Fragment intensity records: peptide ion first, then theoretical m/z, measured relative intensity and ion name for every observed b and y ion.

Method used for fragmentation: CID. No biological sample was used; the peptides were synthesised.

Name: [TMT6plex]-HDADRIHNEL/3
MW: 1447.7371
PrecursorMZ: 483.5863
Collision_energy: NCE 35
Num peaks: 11
261.145 6 y2
367.229 11 b1
375.187 11 y3
391.219 22 y6^2
412.714 17 b5^2
469.256 33 b6^2
512.246 11 y4
537.786 100 b7^2
594.807 72 b8^2
659.328 83 b9^2
668.320 33 b4

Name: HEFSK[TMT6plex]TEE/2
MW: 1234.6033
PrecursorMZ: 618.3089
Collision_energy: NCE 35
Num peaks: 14
267.109 33 b2
378.151 1 y3
411.724 4 y5^2
414.177 9 b3
429.737 27 b5^2
480.261 13 b6^2
485.258 9 y6^2
501.209 2 b4
544.782 100 b7^2
735.409 19 y4
822.441 39 y5
858.467 7 b5
969.509 66 y6
1098.552 13 y7

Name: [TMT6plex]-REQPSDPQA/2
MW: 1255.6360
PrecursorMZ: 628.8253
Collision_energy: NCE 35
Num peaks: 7
315.166 11 y3
471.746 100 b6^2
515.314 2 b2
584.301 6 b8^2
614.278 2 y6
643.372 1 b3
942.484 25 b6

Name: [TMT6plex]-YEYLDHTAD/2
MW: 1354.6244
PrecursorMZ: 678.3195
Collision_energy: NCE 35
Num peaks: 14
306.130 1 y3
393.234 1 b1
443.188 6 y4
522.276 7 b2
525.758 54 b6^2
558.215 9 y5
576.282 100 b7^2
611.801 27 b8^2
671.299 1 y6
685.339 4 b3
798.424 12 b4
834.363 2 y7
913.450 49 b5
1050.509 10 b6

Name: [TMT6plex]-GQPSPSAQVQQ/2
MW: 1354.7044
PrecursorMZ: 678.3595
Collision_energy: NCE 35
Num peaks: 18
275.135 26 y2
287.192 4 b1
374.203 14 y3
415.250 35 b2
502.262 27 y4
512.303 2 b3
573.299 11 y5
599.335 61 b4
660.331 33 y6
696.388 2 b5
757.384 40 y7
783.420 12 b6
854.457 52 b7
941.469 34 y9
982.516 50 b8
1069.527 2 y10
1081.584 100 b9
1209.642 30 b10

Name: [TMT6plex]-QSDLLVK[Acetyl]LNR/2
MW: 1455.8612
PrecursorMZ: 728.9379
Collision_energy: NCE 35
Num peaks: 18
289.162 2 y2
358.229 21 b1
402.246 4 y3
445.261 8 b2
528.319 4 b7^2
560.288 100 b3
572.352 15 y4
671.420 9 y5
673.372 20 b4
784.504 10 y6
786.456 30 b5
885.524 21 b6
897.588 53 y7
1012.615 5 y8
1055.630 10 b7
1099.647 12 y9
1168.714 3 b8
1282.757 6 b9

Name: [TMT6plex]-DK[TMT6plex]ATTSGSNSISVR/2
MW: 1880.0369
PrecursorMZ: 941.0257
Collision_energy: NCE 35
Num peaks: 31
345.197 4 b1
361.219 1 y3
474.303 1 y4
561.336 2 y5
603.840 1 b8^2
660.862 7 b9^2
675.378 2 y6
702.455 5 b2
704.378 12 b10^2
760.920 5 b11^2
762.410 2 y7
768.931 100 y13^2
773.492 5 b3
804.436 6 b12^2
819.432 5 y8
853.970 7 b13^2
874.540 3 b4
906.464 6 y9
975.588 2 b5
1007.512 5 y10
1062.620 2 b6
1108.559 7 y11
1119.641 1 b7
1179.596 7 y12
1206.673 1 b8
1320.716 2 b9
1407.748 1 b10
1520.832 2 b11
1536.854 6 y13
1607.864 2 b12
1706.932 6 b13

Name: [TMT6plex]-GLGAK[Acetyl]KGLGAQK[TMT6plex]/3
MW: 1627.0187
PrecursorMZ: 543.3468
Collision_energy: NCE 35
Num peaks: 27
252.671 2 y2^2
288.189 2 y3^2
316.700 2 y4^2
349.724 1 b5^2
373.242 4 y5^2
376.276 22 y1
400.276 15 b2
401.753 2 y6^2
413.771 26 b6^2
442.282 12 b7^2
457.297 2 b3
465.800 1 y7^2
498.824 38 b8^2
504.334 32 y2
527.335 22 b9^2
528.334 11 b4
562.853 11 b10^2
575.371 19 y3
586.372 2 y9^2
626.882 8 b11^2
632.393 100 y4
671.424 4 y11^2
698.440 3 b5
745.477 7 y5
802.498 17 y6
826.535 4 b6
883.556 3 b7

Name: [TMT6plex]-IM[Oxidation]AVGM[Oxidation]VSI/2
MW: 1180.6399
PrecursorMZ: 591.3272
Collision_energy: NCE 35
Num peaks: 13
219.134 34 y2
318.202 14 y3
343.254 3 b1
490.290 7 b2
522.259 45 y5
561.327 14 b3
621.328 10 y6
660.395 76 b4
692.365 7 y7
717.417 10 b5
839.400 3 y8
864.452 62 b6
963.521 100 b7

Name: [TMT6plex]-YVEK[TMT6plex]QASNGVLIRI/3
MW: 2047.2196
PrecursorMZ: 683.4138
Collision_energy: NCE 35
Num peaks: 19
393.234 18 b1
489.805 27 b4^2
492.302 9 b2
514.371 9 y4
553.834 36 b5^2
589.353 45 b6^2
621.345 27 b3
632.869 27 b7^2
670.461 27 y6
714.448 27 y11^2
718.401 55 b9^2
767.935 100 b10^2
778.970 27 y12^2
784.504 9 y7
824.477 100 b11^2
828.504 45 y13^2
871.536 27 y8
881.019 27 b12^2
942.573 18 y9